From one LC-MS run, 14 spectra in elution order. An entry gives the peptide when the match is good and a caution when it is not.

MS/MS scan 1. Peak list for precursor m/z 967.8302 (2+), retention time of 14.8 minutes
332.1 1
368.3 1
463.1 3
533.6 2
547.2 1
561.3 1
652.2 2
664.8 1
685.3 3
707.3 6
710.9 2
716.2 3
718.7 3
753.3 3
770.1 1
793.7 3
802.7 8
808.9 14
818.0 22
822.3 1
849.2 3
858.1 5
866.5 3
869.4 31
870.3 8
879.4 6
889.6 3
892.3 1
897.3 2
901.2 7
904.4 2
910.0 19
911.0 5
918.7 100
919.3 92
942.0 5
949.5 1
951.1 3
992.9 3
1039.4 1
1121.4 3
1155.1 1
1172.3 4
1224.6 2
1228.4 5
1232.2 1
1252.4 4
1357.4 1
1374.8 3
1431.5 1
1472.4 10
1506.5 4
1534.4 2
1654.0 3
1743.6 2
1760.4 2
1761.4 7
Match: SDES[Phospho]GEEKNGDEDC[Carbamidomethyl]QR
Chance of being right: 90%
Mods: phosphorylation on S4 and carbamidomethylation on C14
Theoretical neutral mass: 1933.6633 Da
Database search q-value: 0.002
Fragment annotation:
- b3, 332.1
- y3, 463.1
- b6, 685.3
- y5, 707.3
- b7-H3PO4, 716.2
- y12++, 718.7
- y13-H3PO4++, 753.3
- y14-H3PO4++, 818.0
- y6, 822.3
- y7, 879.4
- p-H3PO4++, 918.7
- y9, 1121.4
- b11, 1228.4
- b12, 1357.4
- b13, 1472.4
- b14-H3PO4, 1534.4
- b15, 1760.4

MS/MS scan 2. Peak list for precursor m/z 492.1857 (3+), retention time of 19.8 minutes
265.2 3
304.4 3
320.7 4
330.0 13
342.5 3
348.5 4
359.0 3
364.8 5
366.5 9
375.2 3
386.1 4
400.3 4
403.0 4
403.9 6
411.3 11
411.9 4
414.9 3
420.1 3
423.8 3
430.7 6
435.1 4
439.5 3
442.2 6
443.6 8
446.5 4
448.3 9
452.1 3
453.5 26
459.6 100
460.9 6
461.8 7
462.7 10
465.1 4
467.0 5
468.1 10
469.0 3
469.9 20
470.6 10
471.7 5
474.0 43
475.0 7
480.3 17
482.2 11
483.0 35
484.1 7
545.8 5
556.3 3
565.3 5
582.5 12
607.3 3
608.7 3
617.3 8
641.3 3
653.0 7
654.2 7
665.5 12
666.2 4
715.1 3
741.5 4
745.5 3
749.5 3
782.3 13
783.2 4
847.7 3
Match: S[Phospho]GSGEMTSEGSHTK
Chance of being right: 60%
Not ruled out: SGS[Phospho]GEMTSEGSHTK (25%); something unlisted (15%)
Fragment annotation, taking the likeliest candidate:
- y6++, 330.0
- b10-H3PO4++, 453.5
- p-H3PO4+++, 459.6
- b9++, 474.0
- b12-H3PO4++, 565.3
- y11++, 582.5

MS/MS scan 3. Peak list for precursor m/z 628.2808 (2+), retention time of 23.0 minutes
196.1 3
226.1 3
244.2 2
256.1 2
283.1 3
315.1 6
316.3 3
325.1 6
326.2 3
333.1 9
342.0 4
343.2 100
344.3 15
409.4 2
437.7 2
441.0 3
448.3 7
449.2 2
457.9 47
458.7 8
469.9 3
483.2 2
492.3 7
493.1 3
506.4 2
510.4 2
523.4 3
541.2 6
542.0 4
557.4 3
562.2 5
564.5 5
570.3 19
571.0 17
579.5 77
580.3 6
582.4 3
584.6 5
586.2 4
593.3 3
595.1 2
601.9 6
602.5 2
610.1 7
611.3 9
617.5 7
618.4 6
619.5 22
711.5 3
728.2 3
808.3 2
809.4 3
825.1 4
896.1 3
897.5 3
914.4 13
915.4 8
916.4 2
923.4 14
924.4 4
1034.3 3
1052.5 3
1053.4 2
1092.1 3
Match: SSS[Phospho]PAKAVDEGK
Chance of being right: 99%
Mods: phosphorylation on S3
Theoretical neutral mass: 1254.5493 Da
Fragment annotation:
- y3-H2O, 315.1
- y3, 333.1
- b3, 342.0
- y4, 448.3
- y4 isotope, 449.2
- y9++, 457.9
- y10++, 541.2
- p-H3PO4++, 579.5
- b7-H3PO4, 611.3
- p-H2O++, 619.5
- b8, 808.3
- y9-NH3, 897.5
- y9, 914.4
- y9 isotope, 915.4
- b9, 923.4
- b9 isotope, 924.4
- b10-H2O, 1034.3
- b10, 1052.5
- b10 isotope, 1053.4

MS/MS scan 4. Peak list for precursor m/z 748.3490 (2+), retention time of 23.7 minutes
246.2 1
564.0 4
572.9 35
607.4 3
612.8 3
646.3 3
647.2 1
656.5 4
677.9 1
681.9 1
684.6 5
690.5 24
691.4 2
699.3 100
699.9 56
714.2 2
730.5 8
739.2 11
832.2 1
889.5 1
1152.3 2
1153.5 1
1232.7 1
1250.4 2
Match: LAS[Phospho]PGTSRPSSEAR
Chance of being right: 80%
Not ruled out: LASPGTS[Phospho]RPSSEAR (10%); LASPGT[Phospho]SRPSSEAR (5%)
Fragment annotation, taking the likeliest candidate:
- y2, 246.2
- y11-H2O++, 564.0
- y11++, 572.9
- b13-H3PO4++, 612.8
- y6, 646.3
- y6 isotope, 647.2
- y12++, 656.5
- p-H3PO4++, 699.3
- p-H2O++, 739.2
- b12-H3PO4, 1152.3
- b12-H3PO4 isotope, 1153.5

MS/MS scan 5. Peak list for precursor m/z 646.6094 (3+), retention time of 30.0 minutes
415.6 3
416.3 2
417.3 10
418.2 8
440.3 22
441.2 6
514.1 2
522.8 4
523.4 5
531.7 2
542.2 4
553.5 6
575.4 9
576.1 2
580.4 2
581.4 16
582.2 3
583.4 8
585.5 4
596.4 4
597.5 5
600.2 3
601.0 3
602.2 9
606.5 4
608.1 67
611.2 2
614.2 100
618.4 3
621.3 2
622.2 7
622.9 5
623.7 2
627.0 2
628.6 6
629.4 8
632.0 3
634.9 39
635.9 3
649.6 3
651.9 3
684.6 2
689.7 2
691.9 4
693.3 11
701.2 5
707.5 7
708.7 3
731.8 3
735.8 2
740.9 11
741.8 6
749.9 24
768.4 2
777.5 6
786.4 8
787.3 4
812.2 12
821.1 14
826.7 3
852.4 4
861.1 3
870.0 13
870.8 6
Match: AQS[Phospho]GTDSS[Phospho]PEHKIPAPR
Chance of being right: 75%
Not ruled out: AQSGT[Phospho]DSS[Phospho]PEHKIPAPR (10%); AQS[Phospho]GTDS[Phospho]SPEHKIPAPR (10%)
Fragment annotation, taking the likeliest candidate:
- y4, 440.3
- y4 isotope, 441.2
- y5, 553.5
- p-H3PO4+++, 614.2
- b12++, 693.3
- b13-H2O++, 740.9
- b13++, 749.9
- y14++, 786.4
- y15-H3PO4++, 821.1
- y15++, 870.0

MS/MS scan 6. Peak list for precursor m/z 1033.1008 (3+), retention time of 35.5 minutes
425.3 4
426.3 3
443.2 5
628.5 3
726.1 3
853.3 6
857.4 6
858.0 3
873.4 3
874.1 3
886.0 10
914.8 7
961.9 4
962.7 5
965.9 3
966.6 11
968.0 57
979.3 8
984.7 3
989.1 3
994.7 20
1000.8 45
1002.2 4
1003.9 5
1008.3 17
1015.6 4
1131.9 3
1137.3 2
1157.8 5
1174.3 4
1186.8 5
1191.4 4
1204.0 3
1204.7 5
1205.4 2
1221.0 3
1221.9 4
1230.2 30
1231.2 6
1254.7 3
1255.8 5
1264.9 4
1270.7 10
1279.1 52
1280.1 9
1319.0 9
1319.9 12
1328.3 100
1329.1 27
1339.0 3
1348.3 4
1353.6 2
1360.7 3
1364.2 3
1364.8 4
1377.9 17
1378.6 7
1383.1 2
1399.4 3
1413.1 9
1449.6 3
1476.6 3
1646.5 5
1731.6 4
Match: NSAAVPGEEEREDFDT[Phospho]S[Phospho]TENKNIEQK
Chance of being right: 35%
Not ruled out: NSAAVPGEEEREDFDTS[Phospho]T[Phospho]ENKNIEQK (35%); NSAAVPGEEEREDFDT[Phospho]ST[Phospho]ENKNIEQK (20%)
Fragment annotation, taking the likeliest candidate:
- b5-H2O, 425.3
- b5, 443.2
- y13++, 857.4
- y7, 873.4
- y21+++, 886.0
- y15++, 979.3
- p-H3PO4+++, 1000.8
- y16-H3PO4++, 1008.3
- y18++, 1186.8
- y10, 1270.7
- y21-H3PO4++ or y20++, 1279.1
- y21-H2O++, 1319.0
- y21++, 1328.3
- y11-H3PO4, 1353.6
- y23-H3PO4++, 1364.2
- y22++, 1377.9
- y23++, 1413.1
- b15, 1646.5

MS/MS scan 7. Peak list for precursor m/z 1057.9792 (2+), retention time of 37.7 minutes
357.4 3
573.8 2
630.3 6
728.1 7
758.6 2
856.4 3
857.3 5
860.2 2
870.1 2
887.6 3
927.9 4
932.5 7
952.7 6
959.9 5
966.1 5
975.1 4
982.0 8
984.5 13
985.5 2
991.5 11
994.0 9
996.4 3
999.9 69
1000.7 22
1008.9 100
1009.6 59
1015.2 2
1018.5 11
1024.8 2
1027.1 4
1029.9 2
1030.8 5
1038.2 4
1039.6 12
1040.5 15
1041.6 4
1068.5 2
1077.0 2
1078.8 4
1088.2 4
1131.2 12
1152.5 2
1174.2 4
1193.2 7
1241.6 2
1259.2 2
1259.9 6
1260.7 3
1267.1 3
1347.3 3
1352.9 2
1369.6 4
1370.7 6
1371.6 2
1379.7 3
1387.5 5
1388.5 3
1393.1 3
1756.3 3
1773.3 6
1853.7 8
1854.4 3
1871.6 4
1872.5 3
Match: RTSS[Phospho]TDQQPNQSNFSLPK
Chance of being right: 35%
Not ruled out: RTS[Phospho]STDQQPNQSNFSLPK (30%); RT[Phospho]SSTDQQPNQSNFSLPK (15%); RTSST[Phospho]DQQPNQSNFSLPK (5%)
Fragment annotation, taking the likeliest candidate:
- y3, 357.4
- b6-H3PO4, 630.3
- b6, 728.1
- b7-H3PO4, 758.6
- b7, 856.4
- b16-H3PO4++, 887.6
- b8, 984.5
- b8 isotope, 985.5
- p-H3PO4++, 1008.9
- y11-H2O, 1241.6
- y12-H2O, 1369.6
- y12-NH3, 1370.7
- y12-NH3 isotope, 1371.6
- b16-H2O, 1853.7

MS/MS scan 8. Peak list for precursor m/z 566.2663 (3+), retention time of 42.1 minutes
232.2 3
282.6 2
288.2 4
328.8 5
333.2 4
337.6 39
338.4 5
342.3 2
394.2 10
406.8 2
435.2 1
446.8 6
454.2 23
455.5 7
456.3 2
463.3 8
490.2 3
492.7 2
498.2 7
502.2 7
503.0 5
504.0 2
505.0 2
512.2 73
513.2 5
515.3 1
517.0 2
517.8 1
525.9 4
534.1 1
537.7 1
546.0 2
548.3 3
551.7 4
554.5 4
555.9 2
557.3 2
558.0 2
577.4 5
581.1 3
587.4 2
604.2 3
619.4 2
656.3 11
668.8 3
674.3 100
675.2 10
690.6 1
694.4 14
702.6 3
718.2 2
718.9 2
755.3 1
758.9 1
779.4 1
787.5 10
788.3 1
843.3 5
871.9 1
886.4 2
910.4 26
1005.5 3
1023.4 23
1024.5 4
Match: RSS[Phospho]GLISELPSEEGR
Chance of being right: 50%
Not ruled out: RS[Phospho]SGLISELPSEEGR (45%)
Fragment annotation, taking the likeliest candidate:
- y2, 232.2
- y6++, 337.6
- y7++ or b3-NH3, 394.2
- b8-H2O++, 446.8
- b9-H3PO4++, 463.3
- y4, 490.2
- y9++, 502.2
- b9++, 512.2
- y5, 577.4
- b5, 581.1
- b11++, 604.2
- y6-H2O, 656.3
- b12++, 668.8
- y6, 674.3
- y6 isotope, 675.2
- b6, 694.4
- y7, 787.5
- y7 isotope, 788.3
- b8, 910.4
- b9-H2O, 1005.5
- b9, 1023.4
- b9 isotope, 1024.5

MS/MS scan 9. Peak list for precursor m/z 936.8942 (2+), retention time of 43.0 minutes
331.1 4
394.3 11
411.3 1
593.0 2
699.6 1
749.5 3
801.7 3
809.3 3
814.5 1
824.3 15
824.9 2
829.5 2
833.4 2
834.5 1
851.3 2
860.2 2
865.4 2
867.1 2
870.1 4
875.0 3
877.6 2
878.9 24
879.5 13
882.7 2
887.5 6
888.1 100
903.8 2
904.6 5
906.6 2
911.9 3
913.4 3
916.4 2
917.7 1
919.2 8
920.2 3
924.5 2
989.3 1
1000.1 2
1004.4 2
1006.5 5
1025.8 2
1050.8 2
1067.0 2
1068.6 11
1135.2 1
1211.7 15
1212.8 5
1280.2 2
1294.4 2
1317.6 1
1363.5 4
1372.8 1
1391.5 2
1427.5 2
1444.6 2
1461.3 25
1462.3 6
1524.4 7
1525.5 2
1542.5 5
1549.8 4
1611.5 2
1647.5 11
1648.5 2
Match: unassigned

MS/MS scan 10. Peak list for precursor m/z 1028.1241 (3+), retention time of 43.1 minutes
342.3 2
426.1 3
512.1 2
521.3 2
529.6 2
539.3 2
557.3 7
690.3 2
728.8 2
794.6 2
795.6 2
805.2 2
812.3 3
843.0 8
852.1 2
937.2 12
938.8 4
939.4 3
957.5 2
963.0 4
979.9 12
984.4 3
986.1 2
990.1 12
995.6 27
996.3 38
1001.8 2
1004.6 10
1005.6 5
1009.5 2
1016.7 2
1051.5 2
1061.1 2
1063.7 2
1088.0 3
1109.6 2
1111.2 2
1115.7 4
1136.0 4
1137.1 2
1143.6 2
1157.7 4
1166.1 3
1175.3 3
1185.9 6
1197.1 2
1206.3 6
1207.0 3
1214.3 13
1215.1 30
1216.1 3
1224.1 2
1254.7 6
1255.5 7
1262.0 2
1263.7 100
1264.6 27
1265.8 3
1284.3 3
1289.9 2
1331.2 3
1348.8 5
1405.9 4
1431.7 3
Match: TGDLGIPPNPEDRS[Phospho]PS[Phospho]PEPIYNSEGKR
Chance of being right: 95%
Mods: phosphorylation on S14 and phosphorylation on S16
Theoretical neutral mass: 3081.3482 Da
Fragment annotation:
- b6-H2O, 539.3
- b6, 557.3
- y24+++ or b17-H2O++, 937.2
- y15++, 938.8
- p-H3PO4+++, 995.6
- y16++, 996.3
- b20++, 1115.7
- y20-H3PO4++, 1166.1
- b21++, 1197.1
- y20++, 1215.1
- y21++, 1263.7
- y23++, 1348.8
- b26-H3PO4++, 1405.9
- b14-H3PO4, 1431.7

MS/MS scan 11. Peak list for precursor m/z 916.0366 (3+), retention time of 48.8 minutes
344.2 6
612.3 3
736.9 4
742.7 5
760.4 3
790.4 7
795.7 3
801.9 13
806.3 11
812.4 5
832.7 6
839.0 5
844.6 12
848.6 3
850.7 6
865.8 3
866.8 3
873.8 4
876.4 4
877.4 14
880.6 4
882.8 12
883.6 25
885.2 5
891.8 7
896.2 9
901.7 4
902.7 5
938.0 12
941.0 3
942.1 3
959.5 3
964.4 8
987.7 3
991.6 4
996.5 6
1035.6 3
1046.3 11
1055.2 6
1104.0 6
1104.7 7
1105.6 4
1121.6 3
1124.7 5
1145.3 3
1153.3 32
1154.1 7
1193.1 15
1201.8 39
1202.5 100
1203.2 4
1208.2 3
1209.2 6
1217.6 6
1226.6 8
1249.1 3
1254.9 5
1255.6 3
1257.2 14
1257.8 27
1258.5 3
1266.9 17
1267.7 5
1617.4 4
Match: TLEPVDTEEDS[Phospho]DASDEDS[Phospho]LHLLR
Chance of being right: 30%
Not ruled out: TLEPVDTEEDSDAS[Phospho]DEDS[Phospho]LHLLR (25%); TLEPVDTEEDS[Phospho]DAS[Phospho]DEDSLHLLR (25%); something unlisted (20%)
Fragment annotation, taking the likeliest candidate:
- b3, 344.2
- y13-H3PO4++, 760.4
- y20+++, 801.9
- y21+++, 844.6
- y14++, 866.8
- y15-H3PO4++ or y22+++, 882.8
- p-H3PO4+++, 883.6
- y17++, 1046.3
- y18-H3PO4++, 1055.2
- y18++, 1104.0
- b20-H3PO4++, 1124.7
- y19++ or y20-H3PO4++, 1153.3
- y20-H2O++, 1193.1
- y20++, 1202.5
- y21-H3PO4++, 1217.6
- y21-H2O++ or y21-NH3++, 1257.8
- y21++, 1266.9

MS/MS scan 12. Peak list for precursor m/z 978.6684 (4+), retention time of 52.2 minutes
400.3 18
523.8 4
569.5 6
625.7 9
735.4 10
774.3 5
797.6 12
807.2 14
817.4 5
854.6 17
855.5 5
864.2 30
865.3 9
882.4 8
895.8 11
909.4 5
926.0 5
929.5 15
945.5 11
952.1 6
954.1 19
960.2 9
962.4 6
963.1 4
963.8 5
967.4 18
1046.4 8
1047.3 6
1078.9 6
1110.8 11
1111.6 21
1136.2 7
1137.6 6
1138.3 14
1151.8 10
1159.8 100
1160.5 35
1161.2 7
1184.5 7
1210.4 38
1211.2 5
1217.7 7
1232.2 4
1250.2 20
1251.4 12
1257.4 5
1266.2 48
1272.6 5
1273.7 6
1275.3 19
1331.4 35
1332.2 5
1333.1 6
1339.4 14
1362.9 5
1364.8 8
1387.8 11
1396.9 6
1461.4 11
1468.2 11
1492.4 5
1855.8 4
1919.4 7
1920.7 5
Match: [Gln->pyro-Glu]-QQEHSAAELC[Carbamidomethyl]LLETPSDITC[Carbamidomethyl]HMEEEPGS[Phospho]PGDPKR
Chance of being right: 98%
Mods: cyclisation to pyroglutamate on the N-terminus, carbamidomethylation on C10, carbamidomethylation on C20 and phosphorylation on S28
Theoretical neutral mass: 3910.6485 Da
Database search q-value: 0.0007
Fragment annotation:
- y3, 400.3
- b11++, 625.7
- b7 or y19-H2O+++, 735.4
- y14-H3PO4++, 774.3
- b14++, 797.6
- y21+++, 807.2
- y15-H3PO4++, 854.6
- b8, 864.2
- b8 isotope, 865.3
- b9-NH3, 960.2
- y19++, 1111.6
- y30+++, 1136.2
- b10, 1137.6
- y20++, 1159.8
- y21++, 1210.4
- b11, 1250.2
- y22-H2O++, 1266.2
- y22++, 1275.3
- y23++, 1331.4
- y24-H3PO4++, 1339.4
- b24++, 1396.9
- b25++, 1461.4
- y25++, 1468.2
- b13, 1492.4

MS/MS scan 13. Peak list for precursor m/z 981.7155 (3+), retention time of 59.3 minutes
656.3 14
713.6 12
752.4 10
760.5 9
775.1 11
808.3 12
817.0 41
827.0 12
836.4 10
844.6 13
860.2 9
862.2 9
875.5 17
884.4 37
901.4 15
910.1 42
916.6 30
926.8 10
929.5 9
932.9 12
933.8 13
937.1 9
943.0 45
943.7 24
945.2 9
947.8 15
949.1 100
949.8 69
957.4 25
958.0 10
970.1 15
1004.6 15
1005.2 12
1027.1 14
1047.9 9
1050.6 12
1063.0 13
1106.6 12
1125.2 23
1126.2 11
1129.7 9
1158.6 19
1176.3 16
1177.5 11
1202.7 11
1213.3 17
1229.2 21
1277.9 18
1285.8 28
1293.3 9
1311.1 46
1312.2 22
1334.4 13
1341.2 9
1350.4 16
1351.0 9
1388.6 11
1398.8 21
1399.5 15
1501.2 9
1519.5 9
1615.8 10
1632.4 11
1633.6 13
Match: EDLESMDKEVDDILGEGS[Phospho]DDS[Phospho]DIEK
Chance of being right: 99%
Mods: phosphorylation on S18 and phosphorylation on S21
Theoretical neutral mass: 2942.1189 Da
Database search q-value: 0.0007
Fragment annotation:
- b14++, 817.0
- y14++, 827.0
- b15-H2O++, 836.4
- y15++, 884.4
- b16++, 910.1
- y16++, 933.8
- p-H3PO4+++, 949.1
- y8-H3PO4, 970.1
- y9-H3PO4, 1027.1
- y9, 1125.2
- y9 isotope, 1126.2
- b10, 1176.3
- b10 isotope, 1177.5
- y11-H3PO4, 1213.3
- y21++ or b22-H3PO4++, 1229.2
- b22++, 1277.9
- y22++ or y11-H2O, 1293.3
- y11, 1311.1
- y11 isotope, 1312.2
- b23++, 1334.4
- y23++ or b24-H3PO4++, 1350.4
- b13, 1519.5
- b14, 1632.4

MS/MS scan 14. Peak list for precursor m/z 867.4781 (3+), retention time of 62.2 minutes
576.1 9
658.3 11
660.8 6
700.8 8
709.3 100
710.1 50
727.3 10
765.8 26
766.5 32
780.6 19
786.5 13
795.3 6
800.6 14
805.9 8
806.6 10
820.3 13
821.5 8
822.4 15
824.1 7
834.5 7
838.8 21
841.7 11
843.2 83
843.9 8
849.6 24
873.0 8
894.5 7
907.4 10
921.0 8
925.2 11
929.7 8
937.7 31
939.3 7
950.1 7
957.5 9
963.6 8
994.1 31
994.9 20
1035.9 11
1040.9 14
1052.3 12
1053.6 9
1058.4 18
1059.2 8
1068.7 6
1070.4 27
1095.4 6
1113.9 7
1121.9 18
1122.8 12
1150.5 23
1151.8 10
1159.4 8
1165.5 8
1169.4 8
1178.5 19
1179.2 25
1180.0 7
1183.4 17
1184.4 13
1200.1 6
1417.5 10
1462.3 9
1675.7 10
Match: LMIQQLETILPGLPQPVATIC[Carbamidomethyl]HK
Chance of being right: 99%
Mods: carbamidomethylation on C21
Theoretical neutral mass: 2599.4230 Da
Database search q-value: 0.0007
Fragment annotation:
- y5, 658.3
- y13++, 709.3
- b6, 727.3
- y14++, 765.8
- y15++, 822.4
- b15++, 838.8
- y16++, 873.0
- y8-H2O, 907.4
- y8, 925.2
- y17++, 937.7
- b8-H2O, 939.3
- b8, 957.5
- y18++, 994.1
- y9, 1053.6
- y19++, 1058.4
- b9, 1070.4
- y20++, 1121.9
- y10, 1150.5
- b21++, 1159.4
- b10-H2O, 1165.5
- y21++, 1179.2
- b10, 1183.4
- b10 isotope, 1184.4
- y13, 1417.5
- b15, 1675.7

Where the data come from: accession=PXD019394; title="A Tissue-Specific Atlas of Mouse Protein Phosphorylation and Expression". Organism: Mus musculus. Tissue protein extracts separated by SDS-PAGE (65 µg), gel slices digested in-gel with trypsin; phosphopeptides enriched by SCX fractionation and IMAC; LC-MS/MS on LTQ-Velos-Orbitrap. Sample conditions: run type: fraction series; material: testis; extract: phosphopeptides, SCX-IMAC enrichment; fraction: 9. The proteins underwent trypsin digestion. Precursors were fragmented using CID. Low-resolution MS/MS; allow 0.5 m/z on fragment masses.